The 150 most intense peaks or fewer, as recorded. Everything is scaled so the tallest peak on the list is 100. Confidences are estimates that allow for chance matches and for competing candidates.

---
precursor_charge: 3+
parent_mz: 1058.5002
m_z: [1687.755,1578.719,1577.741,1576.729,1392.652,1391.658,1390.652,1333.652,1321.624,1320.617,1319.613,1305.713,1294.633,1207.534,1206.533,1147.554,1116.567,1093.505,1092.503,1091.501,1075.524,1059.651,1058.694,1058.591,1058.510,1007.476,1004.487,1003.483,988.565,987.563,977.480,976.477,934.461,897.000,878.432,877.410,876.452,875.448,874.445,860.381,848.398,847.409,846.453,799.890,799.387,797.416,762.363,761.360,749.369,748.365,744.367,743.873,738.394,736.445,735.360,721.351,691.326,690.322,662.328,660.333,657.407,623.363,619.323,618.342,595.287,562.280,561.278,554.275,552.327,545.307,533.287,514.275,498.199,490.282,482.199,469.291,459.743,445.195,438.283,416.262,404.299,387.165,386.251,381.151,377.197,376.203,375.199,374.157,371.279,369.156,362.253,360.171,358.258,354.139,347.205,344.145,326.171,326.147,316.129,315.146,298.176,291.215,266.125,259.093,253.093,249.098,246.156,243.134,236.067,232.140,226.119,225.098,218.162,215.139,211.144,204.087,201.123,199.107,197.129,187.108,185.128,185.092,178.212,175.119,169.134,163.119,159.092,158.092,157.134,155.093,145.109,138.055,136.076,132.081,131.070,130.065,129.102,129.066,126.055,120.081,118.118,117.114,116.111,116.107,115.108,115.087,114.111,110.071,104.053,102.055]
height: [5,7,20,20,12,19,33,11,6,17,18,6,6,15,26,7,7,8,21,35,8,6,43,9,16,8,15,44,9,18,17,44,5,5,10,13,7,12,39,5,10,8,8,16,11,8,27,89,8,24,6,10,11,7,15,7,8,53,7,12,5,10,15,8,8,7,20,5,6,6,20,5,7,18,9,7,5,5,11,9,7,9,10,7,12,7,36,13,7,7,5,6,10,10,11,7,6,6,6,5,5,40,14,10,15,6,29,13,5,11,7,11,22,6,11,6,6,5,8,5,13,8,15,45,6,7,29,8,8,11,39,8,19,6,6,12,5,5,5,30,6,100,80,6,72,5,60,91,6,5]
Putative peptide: [iTRAQ4plex]-TEWEALELTDHQWALDDVEEELMAR, near certain, 99%
PTMs: an iTRAQ 4-plex tag on the N-terminus
Elemental formula: C136[13C]3H209N34[15N]O48S
Monoisotopic mass: 3172.4781 Da
Error: +0.2 ppm
Share of listed intensity explained: 71%
Cleavages seen: 21 of 24
Organism: Mus musculus
Precursor neutral mass: 3172.479 Da
Identified fragments: y_1 175.119 | y_3 377.197 | y_4 490.282 | y_5 619.323 | y_6 748.365 | y_7 877.410 | y_8 976.477 | y_9 1091.501 | y_10 1206.533 | y_11 1319.613 | y_12 1390.652 | y_13 1576.729 | b_1 246.156 | b_2 375.199 | b_3 561.278 | b_4 690.322 | b_5 761.360 | b_6 874.445 | b_7 1003.483 | b_8 1116.567 | b_11^2+ 735.360 | b_12^2+ 799.387 | y_1-NH3 158.092 | y_3-NH3 360.171 | y_7-NH3 860.381 | y_14-NH3 1687.755 | a_1 218.162 | a_2 347.205 | a_3 533.287 | a_4 662.328 | a_6 846.453 | int. AL-CO 157.134 | int. AL 185.128 | int. LT-H2O 197.129 | int. LT 215.139 | int. DH-CO 225.098 | int. LE 243.134 | int. DH 253.093 | int. EE 259.093 | int. HQ 266.125 | int. QW 315.146 | int. EW 316.129 | int. LDD 344.145 | int. TDH 354.139 | int. WEA-H2O 369.156 | int. DHQ 381.151 | int. WEA 387.165 | int. TDHQ 482.199 | imm E 102.055 | imm M 104.053 | imm H 110.071 | imm W 159.092 | intact tag 145.109 | reporter 114.111 | reporter 115.108 | reporter 116.107 | reporter 116.111 | reporter 117.114 | reporter iso1 118.118 | b_2 iso1 376.203 | b_3 iso1 562.280 | b_4 iso1 691.326 | y_6 iso1 749.369 | b_5 iso1 762.363 | b_12^2+ iso1 799.890 | b_6 iso1 875.448 | b_6 iso2 876.452 | y_8 iso1 977.480 | b_7 iso1 1004.487 | y_9 iso1 1092.503 | y_9 iso2 1093.505 | y_10 iso1 1207.534 | y_11 iso1 1320.617 | y_11 iso2 1321.624 | y_12 iso1 1391.658 | y_12 iso2 1392.652 | y_13 iso1 1577.741

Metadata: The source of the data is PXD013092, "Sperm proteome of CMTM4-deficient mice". Species sampled: Mus musculus. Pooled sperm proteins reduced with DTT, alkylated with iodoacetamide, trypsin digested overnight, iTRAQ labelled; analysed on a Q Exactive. Experimental condition: material: sperm; itraq mix: Cmtm4 knockout and wild type. Proteins were subjected to digestion with trypsin. MS/MS acquired on Q Exactive.